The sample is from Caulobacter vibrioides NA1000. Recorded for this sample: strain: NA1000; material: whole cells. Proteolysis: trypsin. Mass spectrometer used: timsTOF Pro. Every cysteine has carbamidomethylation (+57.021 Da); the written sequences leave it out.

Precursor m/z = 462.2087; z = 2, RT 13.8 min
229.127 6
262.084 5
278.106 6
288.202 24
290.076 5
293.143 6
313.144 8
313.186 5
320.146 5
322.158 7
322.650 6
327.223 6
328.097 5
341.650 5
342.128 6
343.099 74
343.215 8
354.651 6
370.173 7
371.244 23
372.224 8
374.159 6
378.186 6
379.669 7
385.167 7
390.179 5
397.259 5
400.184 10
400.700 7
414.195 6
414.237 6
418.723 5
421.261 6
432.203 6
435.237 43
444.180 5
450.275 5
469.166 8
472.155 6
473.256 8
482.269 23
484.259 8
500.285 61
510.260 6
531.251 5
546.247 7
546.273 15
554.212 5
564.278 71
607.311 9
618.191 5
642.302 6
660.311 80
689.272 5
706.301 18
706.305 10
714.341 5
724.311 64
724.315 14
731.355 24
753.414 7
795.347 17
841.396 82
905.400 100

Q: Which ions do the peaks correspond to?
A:
| m/z | ion |
|---|---|
| 288.202 | y2 |
| 435.237 | y3 |
| 500.285 | y4-CH4SO |
| 546.273 | y4-H2O |
| 564.278 | y4 |
| 660.311 | y5-CH4SO |
| 706.301 | y5-H2O |
| 724.311 | y5 |
| 795.347 | y6 |

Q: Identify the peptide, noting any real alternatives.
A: QACEM[+15.9949]LR [0.99]